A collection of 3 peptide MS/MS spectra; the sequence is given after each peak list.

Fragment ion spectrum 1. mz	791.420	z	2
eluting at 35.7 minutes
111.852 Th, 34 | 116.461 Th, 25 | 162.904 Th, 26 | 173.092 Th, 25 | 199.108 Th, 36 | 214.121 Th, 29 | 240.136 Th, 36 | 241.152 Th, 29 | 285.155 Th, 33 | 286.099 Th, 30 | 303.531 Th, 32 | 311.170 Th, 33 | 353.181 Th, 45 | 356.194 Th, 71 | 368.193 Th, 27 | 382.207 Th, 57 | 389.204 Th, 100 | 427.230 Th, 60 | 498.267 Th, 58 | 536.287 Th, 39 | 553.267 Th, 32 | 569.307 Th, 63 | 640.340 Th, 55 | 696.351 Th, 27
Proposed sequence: AAAAAAAAAPAAAATAPTTA
Assignment confidence: good, 90%
Other contenders: n/a
Modified residues: none
Formula: C67H112N20O24
Calculated mass: 1580.8158 Da
Organism: Homo sapiens
Identified fragments: 389.204 [y4] | 214.121 [b3 +AAA] | 285.155 [b4 +A] | 356.194 [b5 +A] | 427.230 [b6 +A] | 498.267 [b7 +A] | 569.307 [b8 +A] | 640.340 [b9 +A] | 173.092 [y2-H2O] | 199.108 [int(PT)] | 240.136 [int(AAP)] | 311.170 [int(AAAP)] | 382.207 [int(PAAAA)]

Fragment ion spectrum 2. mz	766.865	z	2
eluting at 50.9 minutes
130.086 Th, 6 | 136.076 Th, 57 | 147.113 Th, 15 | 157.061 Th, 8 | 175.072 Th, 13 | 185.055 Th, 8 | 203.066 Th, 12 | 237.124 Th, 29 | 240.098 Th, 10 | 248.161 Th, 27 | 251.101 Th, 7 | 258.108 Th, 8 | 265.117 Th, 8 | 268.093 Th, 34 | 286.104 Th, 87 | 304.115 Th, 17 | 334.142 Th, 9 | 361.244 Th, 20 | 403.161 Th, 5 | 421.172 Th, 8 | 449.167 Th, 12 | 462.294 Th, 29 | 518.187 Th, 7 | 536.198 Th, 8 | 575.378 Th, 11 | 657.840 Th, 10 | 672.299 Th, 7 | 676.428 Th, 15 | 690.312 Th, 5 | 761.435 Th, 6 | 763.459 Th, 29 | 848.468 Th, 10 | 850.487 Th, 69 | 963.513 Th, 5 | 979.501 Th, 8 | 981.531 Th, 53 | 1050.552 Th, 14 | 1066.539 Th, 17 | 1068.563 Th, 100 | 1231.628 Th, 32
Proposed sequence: DSTYS(-h2o)M(ox)SSTLTLTK
Assignment confidence: good, 85%
Other contenders: n/a
Modified residues: dehydration on S5 and oxidation on M6
Formula: C64H105N15O26S
Calculated mass: 1531.7076 Da
Identified fragments: 147.113 [y1 +K] | 248.161 [y2 +T] | 361.244 [y3 +L] | 462.294 [y4 +T] | 575.378 [y5 +L] | 676.428 [y6 +T] | 763.459 [y7 +S] | 850.487 [y8 +S] | 1066.539 [y10 +S(-h2o)M(ox)] | 203.066 [b2 +DS] | 304.115 [b3 +T] | 536.198 [b5 +YS(-h2o)] | 130.086 [y1-NH3] | 979.501 [y9-H2O] | 185.055 [b2-H2O] | 286.104 [b3-H2O] | 449.167 [b4-H2O] | 518.187 [b5-H2O] | 175.072 [a2] | 237.124 [int(TY-CO)] | 265.117 [int(TY)] | 334.142 [int(TYS(-h2o))] | 421.172 [int(STYS(-h2o))] | 136.076 [imm Y]

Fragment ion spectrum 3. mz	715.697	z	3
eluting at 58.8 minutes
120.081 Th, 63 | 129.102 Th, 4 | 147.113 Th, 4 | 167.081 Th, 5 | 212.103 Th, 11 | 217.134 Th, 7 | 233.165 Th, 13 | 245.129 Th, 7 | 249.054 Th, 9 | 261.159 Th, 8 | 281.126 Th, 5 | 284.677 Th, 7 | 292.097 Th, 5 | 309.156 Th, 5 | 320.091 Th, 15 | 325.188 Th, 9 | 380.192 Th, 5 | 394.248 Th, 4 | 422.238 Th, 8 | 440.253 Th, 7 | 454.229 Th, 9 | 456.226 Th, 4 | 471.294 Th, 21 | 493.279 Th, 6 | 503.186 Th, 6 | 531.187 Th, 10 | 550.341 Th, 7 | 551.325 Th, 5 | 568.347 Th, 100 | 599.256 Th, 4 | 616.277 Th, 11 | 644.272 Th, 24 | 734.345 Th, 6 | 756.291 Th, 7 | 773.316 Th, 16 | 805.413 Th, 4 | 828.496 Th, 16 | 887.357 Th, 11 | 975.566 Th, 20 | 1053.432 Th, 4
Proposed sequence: C(triox)PAPNLEGGPSVFIFPPNIK
Assignment confidence: good, 85%
Other contenders: n/a
Modified residues: trioxidation on C1
Formula: C98H149N23O29S
Calculated mass: 2144.0612 Da
Identified fragments: 147.113 [y1 +K] | 471.294 [y4 +PNI] | 568.347 [y5 +P] | 284.677 [y5++] | 828.496 [y7 +IF] | 975.566 [y8 +F] | 249.054 [b2 +C(triox)P] | 320.091 [b3 +A] | 531.187 [b5 +PN] | 644.272 [b6 +L] | 773.316 [b7 +E] | 887.357 [b9 +GG] | 129.102 [y1-H2O] | 551.325 [y5-NH3] | 756.291 [b7-NH3] | 1053.432 [b11-H2O] | 292.097 [a3] | 616.277 [a6] | 212.103 [int(PN)] | 217.134 [int(FP-CO)] | 233.165 [int(FI-CO)] | 245.129 [int(FP)] | 261.159 [int(FI)] | 309.156 [int(PPN)] | 325.188 [int(PNL)] | 380.192 [int(PAPN)] | 422.238 [int(PPNI)] | 454.229 [int(PNLE)] | 456.226 [int(FPPN)] | 493.279 [int(PAPNL)] | 120.081 [imm F]

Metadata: This one is from Homo sapiens. Proteins were digested with trypsin. For these measurements the instrument was LTQ Orbitrap and fragmentation was done by HCD.